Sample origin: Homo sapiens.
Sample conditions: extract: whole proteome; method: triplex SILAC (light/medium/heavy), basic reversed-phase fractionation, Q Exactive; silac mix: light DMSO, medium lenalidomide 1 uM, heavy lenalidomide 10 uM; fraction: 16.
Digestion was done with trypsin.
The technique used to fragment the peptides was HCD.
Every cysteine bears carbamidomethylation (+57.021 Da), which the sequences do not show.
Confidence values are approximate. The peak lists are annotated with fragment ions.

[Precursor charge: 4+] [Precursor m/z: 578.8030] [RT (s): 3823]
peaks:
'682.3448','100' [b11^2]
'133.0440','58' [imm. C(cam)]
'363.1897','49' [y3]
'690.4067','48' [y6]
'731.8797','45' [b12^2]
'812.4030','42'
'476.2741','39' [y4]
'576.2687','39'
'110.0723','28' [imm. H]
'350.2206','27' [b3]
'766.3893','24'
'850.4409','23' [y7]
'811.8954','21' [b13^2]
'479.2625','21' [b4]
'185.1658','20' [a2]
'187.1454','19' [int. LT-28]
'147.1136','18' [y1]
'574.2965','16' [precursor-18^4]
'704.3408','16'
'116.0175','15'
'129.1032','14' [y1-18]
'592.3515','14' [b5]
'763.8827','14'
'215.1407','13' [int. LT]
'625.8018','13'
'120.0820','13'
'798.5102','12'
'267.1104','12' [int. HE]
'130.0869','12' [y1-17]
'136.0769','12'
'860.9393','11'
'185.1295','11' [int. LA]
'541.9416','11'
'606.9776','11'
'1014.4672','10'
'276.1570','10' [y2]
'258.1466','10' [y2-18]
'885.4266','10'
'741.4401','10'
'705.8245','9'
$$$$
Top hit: VIHELANERWDVCLTLSEK 0.99
Modified residues: only the fixed ones; Chemical formula: C101H162N28O32S; Calculated monoisotopic mass: 2311.1631 Da; Share of listed intensity explained: 70%; Bonds covered: 10 of 18; Taxon: Homo sapiens; Measured neutral mass: 2311.183 Da